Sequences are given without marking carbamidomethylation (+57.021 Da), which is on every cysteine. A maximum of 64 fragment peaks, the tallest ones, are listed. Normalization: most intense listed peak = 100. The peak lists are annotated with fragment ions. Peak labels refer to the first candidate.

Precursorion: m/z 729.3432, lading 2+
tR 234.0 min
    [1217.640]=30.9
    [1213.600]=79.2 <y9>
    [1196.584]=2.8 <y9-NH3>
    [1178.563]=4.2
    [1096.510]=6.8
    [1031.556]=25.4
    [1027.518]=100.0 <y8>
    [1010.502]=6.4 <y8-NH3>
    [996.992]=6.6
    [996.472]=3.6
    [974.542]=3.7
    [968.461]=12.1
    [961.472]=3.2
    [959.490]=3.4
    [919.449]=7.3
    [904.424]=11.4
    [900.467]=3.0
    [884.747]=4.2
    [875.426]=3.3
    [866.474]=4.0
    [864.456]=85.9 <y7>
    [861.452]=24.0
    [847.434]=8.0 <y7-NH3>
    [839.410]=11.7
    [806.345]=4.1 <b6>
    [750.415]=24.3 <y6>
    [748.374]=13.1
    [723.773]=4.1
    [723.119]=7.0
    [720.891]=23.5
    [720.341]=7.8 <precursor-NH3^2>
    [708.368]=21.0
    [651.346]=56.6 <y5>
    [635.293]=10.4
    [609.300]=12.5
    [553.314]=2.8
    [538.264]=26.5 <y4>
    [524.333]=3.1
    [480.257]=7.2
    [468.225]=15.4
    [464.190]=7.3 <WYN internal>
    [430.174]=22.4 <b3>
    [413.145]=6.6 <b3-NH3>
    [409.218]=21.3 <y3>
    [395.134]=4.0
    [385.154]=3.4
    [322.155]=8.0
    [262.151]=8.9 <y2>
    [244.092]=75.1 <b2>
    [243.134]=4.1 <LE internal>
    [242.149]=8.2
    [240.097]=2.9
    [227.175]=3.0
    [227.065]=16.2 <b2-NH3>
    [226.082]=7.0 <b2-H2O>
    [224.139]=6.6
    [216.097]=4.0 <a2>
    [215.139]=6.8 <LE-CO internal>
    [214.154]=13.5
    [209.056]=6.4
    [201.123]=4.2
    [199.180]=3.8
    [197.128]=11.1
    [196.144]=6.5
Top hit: DQWYNVLEFSR with an M+1 precursor
Estimated confidence: good, 90%
Molecular formula: C67H93N17O20 | Explained intensity: 61% | Backbone bonds with an ion: 8 of 10 | From protein: DCN1-like protein 5 (DCUN1D5, Q9BTE7) | Measured neutral mass: 1456.672 Da (M+1 peak) | Order not shown by the fragments: D1-Q2, S10-R11

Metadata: Taxonomy: Homo sapiens. Experimental condition: material: cell lysate tryptic digest; method: 1D RP UHPLC-MS/MS, 360 min gradient. Digestion of the proteins employed trypsin. Method used for fragmentation: HCD.